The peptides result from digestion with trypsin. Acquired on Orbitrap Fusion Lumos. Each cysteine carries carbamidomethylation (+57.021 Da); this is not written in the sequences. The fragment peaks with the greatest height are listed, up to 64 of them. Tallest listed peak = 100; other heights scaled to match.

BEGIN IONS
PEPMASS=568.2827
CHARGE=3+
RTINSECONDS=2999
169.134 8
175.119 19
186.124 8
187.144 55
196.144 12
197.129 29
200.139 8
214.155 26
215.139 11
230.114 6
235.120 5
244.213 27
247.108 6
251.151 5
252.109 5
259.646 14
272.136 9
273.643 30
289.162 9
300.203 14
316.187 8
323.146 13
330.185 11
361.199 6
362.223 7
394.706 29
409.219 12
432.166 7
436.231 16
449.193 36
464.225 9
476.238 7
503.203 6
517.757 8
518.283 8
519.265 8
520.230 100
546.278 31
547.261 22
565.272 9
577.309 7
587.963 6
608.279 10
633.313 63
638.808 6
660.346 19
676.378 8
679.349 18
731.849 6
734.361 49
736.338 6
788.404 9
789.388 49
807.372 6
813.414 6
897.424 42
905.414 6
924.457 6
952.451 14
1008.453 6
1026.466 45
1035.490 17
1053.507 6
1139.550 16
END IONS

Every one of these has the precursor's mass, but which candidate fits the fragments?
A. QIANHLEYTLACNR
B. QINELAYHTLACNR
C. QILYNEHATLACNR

Answer: A
Matched b and y ions stand at 10 for A, 6 for B and 6 for C.

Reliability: confident
Fragment annotation:
- 175.119: y1
- 187.144: internal TL-CO
- 197.129: internal TL-H2O
- 214.155: a2
- 215.139: internal TL
- 251.151: internal HL
- 252.109: internal NH
- 272.136: y2-NH3
- 273.643: b5-H2O 2+
- 289.162: y2
- 323.146: internal ANH
- 330.185: b6-H2O 2+
- 394.706: b7-H2O 2+
- 409.219: b4-H2O
- 432.166: y3-NH3
- 436.231: internal IANH
- 449.193: y3
- 464.225: y11 3+
- 476.238: b8-H2O 2+
- 503.203: y4-NH3
- 520.230: y4
- 546.278: b5-H2O
- 547.261: b5-NH3
- 633.313: y5
- 638.808: y10 2+
- 660.346: b6-NH3
- 734.361: y6
- 788.404: b7-H2O
- 789.388: b7-NH3
- 897.424: y7
- 952.451: b8-NH3
- 1008.453: y8-H2O
- 1026.466: y8
- 1053.507: b9-NH3
- 1139.550: y9